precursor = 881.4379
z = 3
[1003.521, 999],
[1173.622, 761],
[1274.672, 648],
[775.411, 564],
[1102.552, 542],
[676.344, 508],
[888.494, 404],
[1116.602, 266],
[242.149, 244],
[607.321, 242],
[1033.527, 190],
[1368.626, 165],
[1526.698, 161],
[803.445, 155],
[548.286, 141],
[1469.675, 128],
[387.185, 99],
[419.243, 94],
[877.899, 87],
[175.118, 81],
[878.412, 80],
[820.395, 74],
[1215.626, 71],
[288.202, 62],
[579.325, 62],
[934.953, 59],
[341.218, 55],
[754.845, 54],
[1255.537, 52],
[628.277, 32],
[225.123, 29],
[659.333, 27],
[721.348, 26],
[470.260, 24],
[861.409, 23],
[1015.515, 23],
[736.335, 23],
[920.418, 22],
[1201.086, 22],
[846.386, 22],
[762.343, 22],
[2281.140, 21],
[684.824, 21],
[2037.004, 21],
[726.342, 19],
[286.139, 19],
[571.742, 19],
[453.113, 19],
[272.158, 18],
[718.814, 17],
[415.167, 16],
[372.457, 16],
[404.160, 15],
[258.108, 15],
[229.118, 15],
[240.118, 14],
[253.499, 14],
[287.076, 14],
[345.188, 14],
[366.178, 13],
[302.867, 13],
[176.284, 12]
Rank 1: LQVEHPVTEC[+119.0041]ITGLDLVQEMIR
Est. probability: 0.40
Measured neutral mass: 2641.292 Da
Peak labels:
175.118 → y1
288.202 → y2
419.243 → y3
548.286 → y4
676.344 → y5
775.411 → y6
888.494 → y7
1003.521 → y8
1116.602 → y9
1173.622 → y10
1274.672 → y11
1201.086 → y20++
242.149 → b2
341.218 → b3
470.260 → b4
607.321 → b5
803.445 → b7
1033.527 → b9
1255.537 → b10
628.277 → b10++
1368.626 → b11
684.824 → b11++
1469.675 → b12
1526.698 → b13
820.395 → b14++
877.899 → b15++
861.409 → y14-NH3++
225.123 → b2-NH3
1015.515 → b9-H2O
726.342 → b12-H2O++
754.845 → b13-H2O++
579.325 → a5
229.118 → internal VE
258.108 → internal QE
272.158 → internal ITG
286.139 → internal GLD
366.178 → internal VEH
387.185 → internal TGLD
453.113 → internal TEC[+119.0041]

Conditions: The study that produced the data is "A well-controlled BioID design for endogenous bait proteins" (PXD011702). Origin (species): Homo sapiens. Sample details: strain: HCT116; material: cells; treatment: doxorubicin and biotin; dose: doxorubicin 1 µM; biotin 50 µM; time: 24 h; medium: McCoy's 5A with dialyzed FBS; extract: streptavidin enrichment of biotinylated proteins. Cleavage enzyme: trypsin. Source instrument: Q Exactive. Where isotope peaks gave a fragment's charge, it was converted to its singly charged m/z.